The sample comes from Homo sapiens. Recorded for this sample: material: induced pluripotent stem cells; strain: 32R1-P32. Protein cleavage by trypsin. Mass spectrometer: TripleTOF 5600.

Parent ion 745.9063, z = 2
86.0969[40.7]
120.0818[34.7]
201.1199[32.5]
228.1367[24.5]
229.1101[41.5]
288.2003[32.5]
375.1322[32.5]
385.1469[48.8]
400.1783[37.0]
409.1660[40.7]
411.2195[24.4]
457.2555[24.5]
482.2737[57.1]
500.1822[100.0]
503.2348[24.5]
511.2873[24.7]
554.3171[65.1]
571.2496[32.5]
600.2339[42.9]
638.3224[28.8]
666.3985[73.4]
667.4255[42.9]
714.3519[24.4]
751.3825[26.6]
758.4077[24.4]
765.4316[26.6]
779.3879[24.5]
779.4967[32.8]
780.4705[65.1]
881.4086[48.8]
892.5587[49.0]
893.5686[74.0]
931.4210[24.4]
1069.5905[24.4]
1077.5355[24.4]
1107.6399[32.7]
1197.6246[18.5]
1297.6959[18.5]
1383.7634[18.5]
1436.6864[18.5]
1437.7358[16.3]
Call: [-17.0265]-QLC[+57.0215]DVLLIAGHLR, probability 0.99
Matched intensity: 31%; Bond coverage: 7 of 12; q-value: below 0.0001; Species: Homo sapiens; Residues whose order the peaks leave open: Q1-C3, I8-A9, G10-H11, L12-R13
Peak labels: 500.1822 is b4, 666.3985 is y6, 482.2737 is y4, 892.5587 is y8, 385.1469 is b3, 86.0969 is imm. L/I, 779.4967 is y7, 288.2003 is y2, 375.1322 is internal C[+57.0215]DV